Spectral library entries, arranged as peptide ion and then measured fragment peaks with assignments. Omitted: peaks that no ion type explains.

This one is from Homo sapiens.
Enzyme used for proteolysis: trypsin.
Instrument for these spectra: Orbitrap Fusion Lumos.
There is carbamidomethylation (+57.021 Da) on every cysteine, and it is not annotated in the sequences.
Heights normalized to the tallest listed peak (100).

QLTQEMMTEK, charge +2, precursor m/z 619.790
129.102	22	y1-H2O
130.086	12	y1-NH3
147.112	32	y1
212.103	6	int TQ-H2O
214.155	65	a2
224.139	17	b2-H2O
225.123	14	b2-NH3
230.113	19	int TQ
242.149	20	b2
258.109	6	int QE
258.144	18	y2-H2O
276.155	16	y2
325.187	18	b3-H2O
326.171	16	b3-NH3
343.199	8	b3
359.155	10	int TQE
377.202	40	y3
439.690	8	y7-H2O++
490.210	7	y8-H2O++
490.709	8	y8-NH3++
508.242	30	y4
582.288	11	b5-H2O
583.277	16	b5-NH3
610.786	81	prec-H2O++
639.284	45	y5
713.326	14	b6-H2O
750.313	14	y6-H2O
768.326	70	y6
844.367	12	b7-H2O
878.373	8	y7-H2O
879.357	30	y7-NH3
896.385	31	y7
945.418	7	b8-H2O
979.413	7	y8-H2O
997.431	100	y8
1110.512	10	y9
1111.520	14	y9 isotope
Conf.: confident

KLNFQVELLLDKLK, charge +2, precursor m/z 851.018
147.112	26	y1
224.175	16	b2-H2O
228.134	25	int LN
234.123	19	int NF-CO
242.186	32	b2
244.128	46	int DK
260.196	53	y2
262.119	15	int NF
276.133	15	int FQ
338.216	17	b3-H2O
339.202	36	b3-NH3
342.201	16	int VEL
356.226	28	b3
357.213	26	int LDK
375.203	13	int LNF
388.291	61	y3
390.177	24	int NFQ
455.288	14	int VELL
470.296	17	int LLDK
486.269	13	b4-NH3
503.312	55	y4
614.326	18	b5-NH3
616.400	32	y5
631.352	22	b5
713.393	14	b6-NH3
729.484	40	y6
730.426	56	b6
768.965	18	b13-H2O++
777.966	32	b13++
786.972	14	y13++
842.013	20	prec-H2O++
859.468	38	b7
971.613	74	y8
1070.679	80	y9
1085.637	78	b9
1180.708	13	b10-H2O
1198.730	100	b10
1296.721	13	b11-NH3
1313.745	68	b11
1345.807	51	y11
1441.838	15	b12
1442.840	20	y12-NH3
1459.850	68	y12
1572.938	25	y13
Conf.: confident